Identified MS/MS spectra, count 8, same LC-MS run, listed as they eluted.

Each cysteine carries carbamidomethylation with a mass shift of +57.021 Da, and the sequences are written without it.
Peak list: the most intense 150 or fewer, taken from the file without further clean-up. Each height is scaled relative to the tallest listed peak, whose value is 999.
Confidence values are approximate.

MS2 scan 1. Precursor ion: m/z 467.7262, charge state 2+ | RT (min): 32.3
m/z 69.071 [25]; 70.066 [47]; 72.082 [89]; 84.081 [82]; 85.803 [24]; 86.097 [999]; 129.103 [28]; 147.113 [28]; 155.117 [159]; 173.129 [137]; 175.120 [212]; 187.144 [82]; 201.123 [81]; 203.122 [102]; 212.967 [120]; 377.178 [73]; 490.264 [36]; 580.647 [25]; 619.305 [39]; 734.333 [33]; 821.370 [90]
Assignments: 175.12: y1 +R | 377.18: y3 +SD | 490.26: y4 +L | 619.31: y5 +E | 734.33: y6 +D | 821.37: y7 +S | 201.12: b2 +LS | 173.13: a2 | 86.10: imm. L/I
Likeliest peptide: LSDELSDR
Estimated confidence: confident, 99%

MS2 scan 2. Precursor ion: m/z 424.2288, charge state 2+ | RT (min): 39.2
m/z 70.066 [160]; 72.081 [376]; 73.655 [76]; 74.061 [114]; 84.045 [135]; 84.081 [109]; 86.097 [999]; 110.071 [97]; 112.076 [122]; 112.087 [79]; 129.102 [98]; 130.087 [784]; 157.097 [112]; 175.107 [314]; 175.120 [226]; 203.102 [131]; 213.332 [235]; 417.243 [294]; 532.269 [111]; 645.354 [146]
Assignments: 175.12: y1 +R | 417.24: y3 +IE | 532.27: y4 +D | 645.35: y5 +L | 203.10: b2 +TT | 74.06: a1 | 175.11: a2 | 84.05: imm. E-H2O | 86.10: imm. L/I | 112.09: imm. R-NH3
Likeliest peptide: TTLDIER
Estimated confidence: fairly confident, 85%
Next best: TTLDLER, doubtful, 10%

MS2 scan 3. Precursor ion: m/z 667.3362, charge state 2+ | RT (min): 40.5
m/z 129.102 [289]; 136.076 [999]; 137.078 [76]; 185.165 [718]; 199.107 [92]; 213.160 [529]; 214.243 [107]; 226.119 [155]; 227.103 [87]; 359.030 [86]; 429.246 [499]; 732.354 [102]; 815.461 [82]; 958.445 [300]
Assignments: 429.25: y4 | 732.35: y7 +DST | 958.45: y9 +PE | 213.16: b2 +VL | 129.10: y1-H2O | 185.17: a2 | 199.11: int(TP) | 226.12: int(PQ) | 227.10: int(PE) | 136.08: imm. Y | 137.08: imm. Y iso1
Likeliest peptide: VLYPEDSTPQGK
Estimated confidence: fairly confident, 90%

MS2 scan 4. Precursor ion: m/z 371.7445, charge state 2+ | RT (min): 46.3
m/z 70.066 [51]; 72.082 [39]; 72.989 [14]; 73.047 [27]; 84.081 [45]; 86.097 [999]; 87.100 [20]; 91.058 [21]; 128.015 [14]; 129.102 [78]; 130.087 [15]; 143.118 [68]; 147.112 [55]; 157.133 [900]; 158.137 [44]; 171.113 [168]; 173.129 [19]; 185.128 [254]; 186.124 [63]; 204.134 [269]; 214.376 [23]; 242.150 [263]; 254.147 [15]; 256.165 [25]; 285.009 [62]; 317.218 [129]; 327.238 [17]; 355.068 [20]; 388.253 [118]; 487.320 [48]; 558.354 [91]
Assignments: 147.11: y1 +K | 204.13: y2 +G | 317.22: y3 +L | 388.25: y4 +A | 487.32: y5 +V | 558.35: y6 +A | 185.13: b2 +AL | 256.17: b3 +A | 129.10: y1-H2O | 130.09: y1-NH3 | 186.12: y2-H2O | 157.13: a2 | 143.12: int(AV-CO) | 171.11: int(AV) | 242.15: int(AVA) | 72.08: imm. V | 84.08: imm. K-NH3 | 86.10: imm. L/I | 87.10: imm. L/I iso1 | 158.14: a2 iso1
Likeliest peptide: ALAVALGK
Estimated confidence: confident, 99%

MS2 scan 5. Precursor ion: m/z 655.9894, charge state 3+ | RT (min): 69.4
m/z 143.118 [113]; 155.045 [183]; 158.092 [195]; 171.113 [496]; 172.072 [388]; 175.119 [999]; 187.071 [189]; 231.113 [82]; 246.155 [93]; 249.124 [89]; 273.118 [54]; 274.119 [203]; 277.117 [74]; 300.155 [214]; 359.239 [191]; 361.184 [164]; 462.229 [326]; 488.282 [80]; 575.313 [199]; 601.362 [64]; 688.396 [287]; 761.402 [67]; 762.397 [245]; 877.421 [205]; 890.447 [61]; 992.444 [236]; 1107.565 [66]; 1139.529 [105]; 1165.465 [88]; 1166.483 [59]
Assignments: 175.12: y1 +R | 361.18: y3 +AD | 462.23: y4 +T | 575.31: y5 +L | 688.40: y6 +L | 890.45: y8 +SD | 171.11: b2 +LG | 300.16: b3 +E | 158.09: y1-NH3 | 273.12: y2-NH3 | 143.12: a2 | 187.07: int(GE) | 249.12: int(EF-CO) | 277.12: int(EF)
Likeliest peptide: LGEFEAGRESSDLLTADR
Estimated confidence: fairly confident, 90%
Probable second peptide in the scan: GNFDDCLEIAR, 2+, precursor 655.30. Ions: 172.07: b2 | 246.16: y2 | 359.24: y3 | 488.28: y4 | 601.36: y5 | 761.40: y6

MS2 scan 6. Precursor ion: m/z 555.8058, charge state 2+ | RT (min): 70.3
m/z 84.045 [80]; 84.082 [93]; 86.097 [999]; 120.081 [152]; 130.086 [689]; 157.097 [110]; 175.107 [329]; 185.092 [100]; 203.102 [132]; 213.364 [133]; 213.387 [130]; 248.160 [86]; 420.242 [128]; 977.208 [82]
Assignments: 248.16: y2 +TK | 420.24: y4 +TA | 203.10: b2 +TT | 130.09: y1-NH3 | 185.09: b2-H2O | 175.11: a2 | 84.08: imm. K-NH3 | 86.10: imm. L/I | 120.08: imm. F
Likeliest peptide: TTIDFITATK
Estimated confidence: fairly confident, 90%

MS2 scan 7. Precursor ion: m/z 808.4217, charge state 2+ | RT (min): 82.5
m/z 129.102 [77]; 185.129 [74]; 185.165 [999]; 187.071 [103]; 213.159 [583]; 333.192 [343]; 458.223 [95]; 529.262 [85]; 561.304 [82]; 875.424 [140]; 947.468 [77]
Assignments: 333.19: y2 +WK | 561.30: y4 +LD | 875.42: y7 +AQD | 213.16: b2 +IV | 129.10: y1-H2O | 185.17: a2 | 185.13: int(LA) | 187.07: int(GE)
Likeliest peptide: IVASGELAAQDLDWK
Estimated confidence: fairly confident, 90%

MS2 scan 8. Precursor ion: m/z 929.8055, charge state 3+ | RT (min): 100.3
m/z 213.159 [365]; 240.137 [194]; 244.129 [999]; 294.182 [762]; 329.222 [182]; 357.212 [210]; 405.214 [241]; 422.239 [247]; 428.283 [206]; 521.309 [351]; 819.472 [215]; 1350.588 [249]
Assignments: 294.18: y2 +FK | 422.24: y3 +Q | 521.31: y4 +V | 819.47: y7 +GQI | 213.16: b2 +VL | 357.21: b4 +SG | 405.21: y3-NH3 | 244.13: int(SGV)
Likeliest peptide: VLSGVYPAGDYRGEIEFDGQIVQFK
Estimated confidence: fairly confident, 90%

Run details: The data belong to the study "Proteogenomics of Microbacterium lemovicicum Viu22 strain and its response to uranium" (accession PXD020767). organism=Microbacterium sp. LEw-1055. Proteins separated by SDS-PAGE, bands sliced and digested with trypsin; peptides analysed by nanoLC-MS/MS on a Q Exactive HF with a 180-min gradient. The sample: strain: Viu22. Digested with trypsin. Instrument = Q Exactive HF.